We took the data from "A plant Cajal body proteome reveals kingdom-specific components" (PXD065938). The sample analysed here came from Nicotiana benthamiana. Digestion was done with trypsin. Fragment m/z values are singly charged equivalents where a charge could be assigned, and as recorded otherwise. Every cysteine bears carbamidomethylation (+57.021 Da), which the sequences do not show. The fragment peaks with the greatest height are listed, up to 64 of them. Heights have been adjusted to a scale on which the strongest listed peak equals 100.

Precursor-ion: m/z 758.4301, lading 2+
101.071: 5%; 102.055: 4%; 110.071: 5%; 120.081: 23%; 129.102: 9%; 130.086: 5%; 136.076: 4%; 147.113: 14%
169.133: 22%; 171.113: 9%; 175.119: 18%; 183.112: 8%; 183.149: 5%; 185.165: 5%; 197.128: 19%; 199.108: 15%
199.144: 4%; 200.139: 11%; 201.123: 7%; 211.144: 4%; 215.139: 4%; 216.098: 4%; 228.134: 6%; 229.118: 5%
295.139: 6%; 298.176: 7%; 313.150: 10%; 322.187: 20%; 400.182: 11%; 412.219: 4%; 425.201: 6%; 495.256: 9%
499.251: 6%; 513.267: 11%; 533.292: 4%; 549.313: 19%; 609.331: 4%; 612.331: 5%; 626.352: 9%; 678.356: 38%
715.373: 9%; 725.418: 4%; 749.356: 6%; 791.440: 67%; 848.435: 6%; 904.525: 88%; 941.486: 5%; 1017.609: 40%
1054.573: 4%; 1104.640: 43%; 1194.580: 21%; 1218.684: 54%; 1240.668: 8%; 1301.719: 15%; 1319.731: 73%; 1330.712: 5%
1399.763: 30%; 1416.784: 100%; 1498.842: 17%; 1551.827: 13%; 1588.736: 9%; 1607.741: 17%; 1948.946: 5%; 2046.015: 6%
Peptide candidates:
* VPTNSLLIENFLR [0.98]
Error: -0.0 ppm
Share of listed intensity explained: 75%
Backbone bonds with an ion: 10 of 12
Precursor neutral mass: 1514.846 Da
Residues whose order the peaks leave open: N10-L12
Assigned peaks:
102.06 imm E
120.08 imm F
169.13 a2
171.11 internal PT-CO
175.12 y1
183.11 internal SL-H2O
197.13 b2
199.11 internal PT
201.12 internal SL
216.10 internal TN
295.14 internal PTN-H2O
298.18 b3
313.15 internal PTN
400.18 internal PTNS
412.22 b4
499.25 b5
513.27 internal PTNSL
549.31 y4
612.33 b6
626.35 internal PTNSLL
678.36 y5
725.42 b7
791.44 y6
904.53 y7
1017.61 y8
1104.64 y9
1218.68 y10
1301.72 y11-H2O
1319.73 y11
1399.76 y12-NH3
1416.78 y12